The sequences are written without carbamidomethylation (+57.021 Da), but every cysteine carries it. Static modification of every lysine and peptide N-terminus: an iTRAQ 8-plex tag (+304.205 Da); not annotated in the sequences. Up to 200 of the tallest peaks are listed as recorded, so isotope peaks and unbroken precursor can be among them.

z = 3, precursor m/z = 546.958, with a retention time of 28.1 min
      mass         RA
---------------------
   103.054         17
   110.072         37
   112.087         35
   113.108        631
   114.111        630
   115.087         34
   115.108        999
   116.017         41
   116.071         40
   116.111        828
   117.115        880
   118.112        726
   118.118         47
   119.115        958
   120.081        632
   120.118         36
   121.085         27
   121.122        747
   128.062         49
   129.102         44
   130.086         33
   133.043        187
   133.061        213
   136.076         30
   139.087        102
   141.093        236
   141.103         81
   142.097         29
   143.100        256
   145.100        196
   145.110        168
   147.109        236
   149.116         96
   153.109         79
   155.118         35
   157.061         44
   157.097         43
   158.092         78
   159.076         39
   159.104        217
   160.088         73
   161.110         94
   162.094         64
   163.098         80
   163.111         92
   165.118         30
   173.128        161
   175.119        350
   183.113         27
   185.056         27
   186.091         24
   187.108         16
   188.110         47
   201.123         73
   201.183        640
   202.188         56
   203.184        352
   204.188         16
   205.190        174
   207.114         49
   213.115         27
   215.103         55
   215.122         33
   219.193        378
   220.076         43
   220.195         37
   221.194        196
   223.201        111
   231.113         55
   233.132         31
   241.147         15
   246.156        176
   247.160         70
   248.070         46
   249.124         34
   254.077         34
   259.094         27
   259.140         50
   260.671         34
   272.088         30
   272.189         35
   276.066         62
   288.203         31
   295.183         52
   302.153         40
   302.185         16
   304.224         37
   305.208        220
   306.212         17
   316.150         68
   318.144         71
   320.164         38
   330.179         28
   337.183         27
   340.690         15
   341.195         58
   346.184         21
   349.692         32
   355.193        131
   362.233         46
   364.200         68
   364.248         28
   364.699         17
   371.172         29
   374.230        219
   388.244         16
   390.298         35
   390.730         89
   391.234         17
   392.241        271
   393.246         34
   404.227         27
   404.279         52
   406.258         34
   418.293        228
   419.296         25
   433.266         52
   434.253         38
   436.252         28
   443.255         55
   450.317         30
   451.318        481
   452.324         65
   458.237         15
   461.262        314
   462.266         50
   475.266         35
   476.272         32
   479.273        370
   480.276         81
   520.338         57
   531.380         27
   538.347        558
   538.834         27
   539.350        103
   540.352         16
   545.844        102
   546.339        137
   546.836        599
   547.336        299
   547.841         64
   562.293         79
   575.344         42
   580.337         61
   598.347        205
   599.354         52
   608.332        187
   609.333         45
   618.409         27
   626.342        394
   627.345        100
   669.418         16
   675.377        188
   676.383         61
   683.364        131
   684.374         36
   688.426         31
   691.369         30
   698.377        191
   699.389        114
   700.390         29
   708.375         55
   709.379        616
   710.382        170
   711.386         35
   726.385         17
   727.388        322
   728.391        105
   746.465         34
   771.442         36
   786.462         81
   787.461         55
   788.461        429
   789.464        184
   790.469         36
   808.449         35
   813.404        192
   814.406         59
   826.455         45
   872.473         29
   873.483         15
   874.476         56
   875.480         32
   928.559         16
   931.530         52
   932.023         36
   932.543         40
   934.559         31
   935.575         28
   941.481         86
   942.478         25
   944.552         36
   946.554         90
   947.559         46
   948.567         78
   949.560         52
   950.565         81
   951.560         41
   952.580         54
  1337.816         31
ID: SSFTVDCSK
Match probability: 99%
Elemental formula: C56[13C]14H115N17[15N]2O23S | Matched intensity: 50% | Bond coverage: 8 of 8 | From protein: Filamin-A (FLNA, P21333) | Residues: 2576-2584 | Taxon: Homo sapiens
Fragment assignments: 113.108 (reporter) | 114.111 (reporter) | 115.108 (reporter) | 116.111 (reporter) | 117.115 (reporter) | 118.112 (reporter) | 118.118 (reporter) | 119.115 (reporter) | 120.118 (reporter) | 121.122 (reporter) | 133.043 (immonium C(cam)) | 260.671 (y2-H2O²⁺) | 305.208 (tag ion) | 306.212 (tag ion+i) | 316.150 (internal-TVD) | 340.690 (y3-H2O²⁺) | 349.692 (y3²⁺) | 364.248 (a1) | 392.241 (b1) | 393.246 (b1+i) | 451.318 (y1) | 452.324 (y1+i) | 461.262 (b2-H2O) | 462.266 (b2-H2O+i) | 479.273 (b2) | 480.276 (b2+i) | 520.338 (y2-H2O) | 538.347 (y2) | 539.350 (y2+i) | 540.352 (y2+2i) | 598.347 (a3) | 599.354 (a3+i) | 608.332 (b3-H2O) | 609.333 (b3-H2O+i) | 626.342 (b3) | 627.345 (b3+i) | 698.377 (y3) | 699.389 (a4) | 700.390 (a4+i) | 709.379 (b4-H2O) | 710.382 (b4-H2O+i) | 711.386 (b4-H2O+2i) | 727.388 (b4) | 728.391 (b4+i) | 808.449 (b5-H2O) | 813.404 (y4) | 814.406 (y4+i) | 826.455 (b5) | 941.481 (b6) | 942.478 (b6+i)

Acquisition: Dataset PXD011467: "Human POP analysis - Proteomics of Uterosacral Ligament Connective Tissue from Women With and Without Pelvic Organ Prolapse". Sample organism: Homo sapiens. Experimental condition: material: uterosacral ligament connective tissue. The enzyme used for digestion was trypsin. Measurements were performed with Q Exactive as the instrument.